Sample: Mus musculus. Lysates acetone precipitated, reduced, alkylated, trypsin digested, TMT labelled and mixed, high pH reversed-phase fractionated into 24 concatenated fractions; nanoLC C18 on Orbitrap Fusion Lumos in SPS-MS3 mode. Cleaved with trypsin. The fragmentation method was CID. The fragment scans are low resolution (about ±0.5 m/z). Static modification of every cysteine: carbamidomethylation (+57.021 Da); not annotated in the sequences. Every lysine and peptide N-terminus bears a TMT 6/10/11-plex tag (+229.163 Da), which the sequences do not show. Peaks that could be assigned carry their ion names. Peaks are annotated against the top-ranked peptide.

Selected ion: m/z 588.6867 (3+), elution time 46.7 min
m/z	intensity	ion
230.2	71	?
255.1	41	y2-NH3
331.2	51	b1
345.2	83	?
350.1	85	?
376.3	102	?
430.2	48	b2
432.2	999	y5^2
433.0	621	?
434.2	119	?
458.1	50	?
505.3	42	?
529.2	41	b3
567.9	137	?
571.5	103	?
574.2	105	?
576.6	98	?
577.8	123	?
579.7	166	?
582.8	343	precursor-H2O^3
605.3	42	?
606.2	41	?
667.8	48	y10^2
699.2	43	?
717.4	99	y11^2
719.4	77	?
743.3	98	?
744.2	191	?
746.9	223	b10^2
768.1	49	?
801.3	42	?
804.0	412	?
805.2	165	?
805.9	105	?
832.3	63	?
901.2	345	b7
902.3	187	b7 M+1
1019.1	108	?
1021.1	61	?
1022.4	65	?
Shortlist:
1) TVVGLSDAYKPR: 0.98
Chemical formula: C74[13C]8H136N18[15N]2O22
Calculated mass: 1763.0347 Da
Precursor error: +2.0 ppm
Taxon: Mus musculus
Measured neutral mass: 1763.038 Da
Residues whose order the peaks leave open: G4-D7, A8-K10, P11-R12